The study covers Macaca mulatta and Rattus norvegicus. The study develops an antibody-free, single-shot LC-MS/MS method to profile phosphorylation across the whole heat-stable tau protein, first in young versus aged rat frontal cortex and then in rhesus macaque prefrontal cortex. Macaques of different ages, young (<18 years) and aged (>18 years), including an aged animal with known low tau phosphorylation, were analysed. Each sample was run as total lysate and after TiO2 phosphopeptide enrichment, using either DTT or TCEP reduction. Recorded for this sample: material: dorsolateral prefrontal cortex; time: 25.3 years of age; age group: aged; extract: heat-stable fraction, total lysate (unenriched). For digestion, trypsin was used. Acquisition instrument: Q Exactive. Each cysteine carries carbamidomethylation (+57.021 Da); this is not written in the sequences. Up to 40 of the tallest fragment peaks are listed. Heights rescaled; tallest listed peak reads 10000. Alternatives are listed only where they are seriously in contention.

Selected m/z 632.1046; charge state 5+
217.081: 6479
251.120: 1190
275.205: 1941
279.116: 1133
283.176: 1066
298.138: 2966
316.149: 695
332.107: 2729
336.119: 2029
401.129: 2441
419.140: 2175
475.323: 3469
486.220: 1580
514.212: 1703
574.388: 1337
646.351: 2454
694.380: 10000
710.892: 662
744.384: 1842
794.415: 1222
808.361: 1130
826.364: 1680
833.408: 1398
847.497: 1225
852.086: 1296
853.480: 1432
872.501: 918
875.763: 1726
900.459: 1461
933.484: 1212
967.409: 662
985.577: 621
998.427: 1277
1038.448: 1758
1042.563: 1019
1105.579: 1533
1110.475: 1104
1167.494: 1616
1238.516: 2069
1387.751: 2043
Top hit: SEDSIAGSGVEHSTPDAEPGKEESWVSIKK [probable, 90%]
Mods: none | Chemical formula: C134H210N36O52 | Calculated monoisotopic mass: 3155.4895 Da | Precursor mass error: -0.9 ppm | Matched intensity: 65% | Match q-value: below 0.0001
Fragment assignments: 217.08: b(2); 275.21: y(2); 283.18: y(7)(3+); 298.14: internal-AEP; 316.15: internal-DSI; 332.11: b(3); 401.13: b(4)-H2O; 419.14: b(4); 475.32: y(4); 514.21: b(5)-H2O; 574.39: y(5); 694.38: y(12)(2+); 794.42: y(14)(2+); 847.50: y(7); 852.09: y(24)(3+); 875.76: y(25)(3+); 900.46: y(16)(2+); 1105.58: y(9); 1238.52: b(13)-H2O; 1387.75: y(12)